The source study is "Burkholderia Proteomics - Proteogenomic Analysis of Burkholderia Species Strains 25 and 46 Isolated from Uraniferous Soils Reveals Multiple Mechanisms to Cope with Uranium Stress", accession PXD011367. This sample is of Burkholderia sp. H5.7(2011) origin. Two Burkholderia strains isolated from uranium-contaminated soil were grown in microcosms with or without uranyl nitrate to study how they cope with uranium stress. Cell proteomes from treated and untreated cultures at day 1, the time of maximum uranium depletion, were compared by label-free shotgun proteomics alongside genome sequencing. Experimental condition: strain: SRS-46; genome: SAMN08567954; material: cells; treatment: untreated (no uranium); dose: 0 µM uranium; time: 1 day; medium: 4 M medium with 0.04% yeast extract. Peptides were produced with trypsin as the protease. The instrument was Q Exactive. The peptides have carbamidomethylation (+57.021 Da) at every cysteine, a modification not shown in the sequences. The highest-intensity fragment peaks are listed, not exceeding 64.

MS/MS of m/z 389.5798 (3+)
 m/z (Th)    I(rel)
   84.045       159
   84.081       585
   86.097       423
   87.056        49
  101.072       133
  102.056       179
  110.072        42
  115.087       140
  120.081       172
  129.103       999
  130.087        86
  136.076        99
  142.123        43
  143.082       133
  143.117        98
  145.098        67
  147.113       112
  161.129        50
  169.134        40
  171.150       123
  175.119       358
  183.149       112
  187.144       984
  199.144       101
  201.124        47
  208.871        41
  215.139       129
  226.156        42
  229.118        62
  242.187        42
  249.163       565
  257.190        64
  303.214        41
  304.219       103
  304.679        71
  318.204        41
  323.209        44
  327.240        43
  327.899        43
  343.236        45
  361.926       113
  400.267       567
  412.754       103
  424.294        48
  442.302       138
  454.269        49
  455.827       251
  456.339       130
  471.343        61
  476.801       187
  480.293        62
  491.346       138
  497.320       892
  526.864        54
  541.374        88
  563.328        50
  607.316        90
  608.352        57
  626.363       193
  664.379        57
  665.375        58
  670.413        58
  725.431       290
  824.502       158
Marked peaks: [(175.119, "y1"), (303.214, "y2"), (400.267, "y3"), (497.320, "y4"), (249.163, "y4²⁺"), (626.363, "y5"), (725.431, "y6"), (824.502, "y7"), (412.754, "y7²⁺"), (476.801, "y8²⁺"), (318.204, "y8³⁺"), (215.139, "b2"), (343.236, "b3"), (442.302, "b4"), (541.374, "b5"), (670.413, "b6"), (480.293, "y4-NH3"), (608.352, "y5-H2O"), (304.679, "y5-H2O²⁺"), (424.294, "b4-H2O"), (187.144, "a2"), (171.150, "int. VV-CO"), (199.144, "int. VV"), (201.124, "int. VE-CO"), (226.156, "int. PK"), (229.118, "int. VE"), (242.187, "int. LK"), (323.209, "int. PPK"), (327.240, "int. KVV"), (84.045, "immonium E-H2O"), (84.081, "immonium K-NH3"), (86.097, "immonium L/I"), (102.056, "immonium E")]
Candidate sequences:
1. TLKVVEPPKR 99%
Monoisotopic mass: 1165.7183 Da
Intensity explained: 65%
Bond coverage: 8 of 9
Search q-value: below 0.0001